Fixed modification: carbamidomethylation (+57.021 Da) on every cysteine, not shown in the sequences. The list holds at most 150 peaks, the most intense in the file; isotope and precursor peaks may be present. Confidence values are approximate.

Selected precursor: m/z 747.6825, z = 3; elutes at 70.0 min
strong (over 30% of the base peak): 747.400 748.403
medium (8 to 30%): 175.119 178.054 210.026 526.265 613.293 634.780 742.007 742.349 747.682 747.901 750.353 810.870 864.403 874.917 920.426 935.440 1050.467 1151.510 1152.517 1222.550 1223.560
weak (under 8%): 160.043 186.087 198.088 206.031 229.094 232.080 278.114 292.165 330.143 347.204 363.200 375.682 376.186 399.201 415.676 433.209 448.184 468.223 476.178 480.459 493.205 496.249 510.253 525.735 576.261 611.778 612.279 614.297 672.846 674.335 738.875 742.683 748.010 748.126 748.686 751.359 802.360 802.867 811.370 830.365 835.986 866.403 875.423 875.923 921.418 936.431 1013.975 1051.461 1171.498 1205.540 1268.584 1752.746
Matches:
- GSANYKANNVATDANHSYTSR | 99%
Monoisotopic mass: 2240.0206 Da
Error: +2.2 ppm
Explained intensity: 49%
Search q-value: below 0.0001
Residues whose order the peaks leave open: G1-N4, A7-N9, T19-S20
Peak identities: 175.119 -> y1; 186.087 -> int AN; 198.088 -> b3-H2O; 229.094 -> int NN; 278.114 -> int NY; 292.165 -> int YK; 330.143 -> b4; 363.200 -> y3; 375.682 -> y6++; 376.186 -> y6++ isotope; 399.201 -> int ANNV; 468.223 -> y8++; 476.178 -> b5-NH3; 493.205 -> b5; 510.253 -> b10++; 525.735 -> y9++; 526.265 -> y4; 576.261 -> y10++; 611.778 -> y11++; 612.279 -> y11++ isotope; 613.293 -> y5; 614.297 -> y5 isotope; 674.335 -> b7-H2O; 742.007 -> prec-NH3+++; 747.682 -> prec+++; 750.353 -> y6; 751.359 -> y6 isotope; 802.360 -> y15-NH3++; 802.867 -> y15-NH3++ isotope; 810.870 -> y15++; 811.370 -> y15++ isotope; 864.403 -> y7; 866.403 -> y16-NH3++; 874.917 -> y16++; 875.423 -> y16++ isotope; 875.923 -> y16++ 2nd isotope; 920.426 -> b9; 935.440 -> y8; 1050.467 -> y9; 1151.510 -> y10; 1152.517 -> y10 isotope; 1205.540 -> y11-NH3; 1222.550 -> y11; 1223.560 -> y11 isotope

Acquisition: Organism(s): Staphylococcus aureus. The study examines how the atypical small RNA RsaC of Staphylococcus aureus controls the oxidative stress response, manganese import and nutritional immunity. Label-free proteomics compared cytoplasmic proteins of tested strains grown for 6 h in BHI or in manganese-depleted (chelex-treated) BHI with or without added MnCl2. Cytoplasmic protein extracts from cells grown 6 h, trypsin digestion, label-free spectral count nanoLC-MS/MS (TripleTOF 5600 or Q Exactive), in triplicate. Digestion enzyme: trypsin.